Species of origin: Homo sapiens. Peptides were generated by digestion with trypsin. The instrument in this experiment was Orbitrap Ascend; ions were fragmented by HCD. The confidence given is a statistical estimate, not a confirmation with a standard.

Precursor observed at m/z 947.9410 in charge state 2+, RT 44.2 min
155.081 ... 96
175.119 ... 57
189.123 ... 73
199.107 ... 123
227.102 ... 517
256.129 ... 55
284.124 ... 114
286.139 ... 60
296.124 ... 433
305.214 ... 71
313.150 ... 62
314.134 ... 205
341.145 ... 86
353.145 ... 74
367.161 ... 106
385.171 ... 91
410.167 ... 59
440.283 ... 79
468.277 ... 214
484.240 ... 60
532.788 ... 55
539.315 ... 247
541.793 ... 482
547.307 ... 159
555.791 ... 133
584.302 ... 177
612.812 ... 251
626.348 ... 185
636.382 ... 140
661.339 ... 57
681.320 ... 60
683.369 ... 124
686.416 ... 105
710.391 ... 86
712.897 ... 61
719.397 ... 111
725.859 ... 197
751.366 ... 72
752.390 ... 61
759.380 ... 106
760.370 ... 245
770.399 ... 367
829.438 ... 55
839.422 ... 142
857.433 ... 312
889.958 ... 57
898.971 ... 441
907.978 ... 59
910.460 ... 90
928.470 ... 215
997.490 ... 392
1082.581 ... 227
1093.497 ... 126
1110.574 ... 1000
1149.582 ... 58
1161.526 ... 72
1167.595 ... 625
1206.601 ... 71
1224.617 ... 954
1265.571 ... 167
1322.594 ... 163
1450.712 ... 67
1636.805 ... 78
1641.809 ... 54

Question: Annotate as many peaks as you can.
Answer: y2 +VA = 189.12; b1 +[TMTpro]-Y = 468.28; b2 +A = 539.32; b3 +S = 626.35; b4 +G = 683.37; b5 +S = 770.40; b6 +S = 857.43; b7 +A = 928.47; b10 +S[Phospho]LG = 1265.57; b11 +G = 1322.59; b5-H2O = 752.39; b6-H2O = 839.42; b7-H2O = 910.46; b8-H3PO4 = 997.49; b9-H3PO4 = 1110.57; b10-H3PO4 = 1167.60; b11-H3PO4 = 1224.62; b13-H3PO4 = 1450.71; a1 = 440.28; a6 = 829.44; internal-GP = 155.08; internal-PE-CO = 199.11; internal-PE = 227.10; internal-GPE = 284.12; internal-PES-H2O = 296.12; internal-PES = 314.13; internal-GGPE = 341.15; internal-PESA = 385.17; internal-PESAV = 484.24; whole tag = 305.21

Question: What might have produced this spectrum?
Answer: [TMTpro]-YASGSSAS[Phospho]LGGPESAVA
Match confidence: secure, 99%
Next best: -

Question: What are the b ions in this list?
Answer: b1, b2, b3, b4, b5, b6, b7, b10 and b11.

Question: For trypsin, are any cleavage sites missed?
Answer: No.